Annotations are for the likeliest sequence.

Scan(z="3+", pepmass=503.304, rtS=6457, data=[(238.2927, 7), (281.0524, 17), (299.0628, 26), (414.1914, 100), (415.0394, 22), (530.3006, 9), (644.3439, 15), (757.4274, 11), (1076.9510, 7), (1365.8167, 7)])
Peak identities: y5 530.3006, y6 644.3439, y7 757.4274
Candidate: VQSLPLLLNQAGVR (confidence 60%) / something else (confidence 40%)
Observed mass: 1506.890 Da

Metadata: Organism: Mus musculus. enzyme=trypsin. Precursors were fragmented using HCD; instrument: Orbitrap Exploris 480.